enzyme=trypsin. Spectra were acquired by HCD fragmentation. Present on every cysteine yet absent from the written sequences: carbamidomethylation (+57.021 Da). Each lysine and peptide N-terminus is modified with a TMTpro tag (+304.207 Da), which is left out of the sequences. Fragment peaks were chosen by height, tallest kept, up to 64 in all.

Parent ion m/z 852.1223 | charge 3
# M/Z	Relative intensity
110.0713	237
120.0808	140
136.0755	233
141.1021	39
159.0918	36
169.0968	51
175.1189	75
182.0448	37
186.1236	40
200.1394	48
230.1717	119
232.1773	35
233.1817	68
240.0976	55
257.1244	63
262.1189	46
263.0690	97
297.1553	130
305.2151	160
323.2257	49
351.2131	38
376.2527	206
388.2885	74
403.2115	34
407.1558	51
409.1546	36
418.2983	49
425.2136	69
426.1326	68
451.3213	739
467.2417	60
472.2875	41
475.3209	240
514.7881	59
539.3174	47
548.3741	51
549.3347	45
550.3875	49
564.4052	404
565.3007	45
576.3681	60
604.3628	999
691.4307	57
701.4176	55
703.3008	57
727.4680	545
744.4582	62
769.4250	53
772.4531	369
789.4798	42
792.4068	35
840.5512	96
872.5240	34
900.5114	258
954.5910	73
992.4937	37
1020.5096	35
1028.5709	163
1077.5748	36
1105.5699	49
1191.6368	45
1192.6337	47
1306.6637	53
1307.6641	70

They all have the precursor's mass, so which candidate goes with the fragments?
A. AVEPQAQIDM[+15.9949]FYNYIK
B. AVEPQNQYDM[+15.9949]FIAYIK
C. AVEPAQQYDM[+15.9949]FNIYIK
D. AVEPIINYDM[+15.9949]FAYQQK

Selected: C, AVEPAQQYDM[+15.9949]FNIYIK. Count of matched b and y ions: 9 for A, 7 for B, 14 for C and 5 for D.

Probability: 99%
Marked peaks: 120.0808 -> imm F | 136.0755 -> imm Y | 141.1021 -> internal PA-CO | 169.0968 -> internal PA | 257.1244 -> internal QQ | 262.1189 -> internal FN | 263.0690 -> internal DM[+15.9949] | 297.1553 -> internal PAQ | 305.2151 -> intact tag | 376.2527 -> b1+ | 407.1558 -> internal QYD | 409.1546 -> internal M[+15.9949]FN | 425.2136 -> internal PAQQ | 426.1326 -> internal YDM[+15.9949] | 451.3213 -> y1+ | 475.3209 -> b2+ | 564.4052 -> y2+ | 576.3681 -> a3+ | 604.3628 -> b3+ | 701.4176 -> b4+ | 703.3008 -> internal PAQQYD | 727.4680 -> y3+ | 744.4582 -> a5+ | 772.4531 -> b5+ | 840.5512 -> y4+ | 900.5114 -> b6+ | 954.5910 -> y5+ | 1028.5709 -> b7+ | 1191.6368 -> b8+ | 1192.6337 -> b8+ isotope | 1306.6637 -> b9+ | 1307.6641 -> b9+ isotope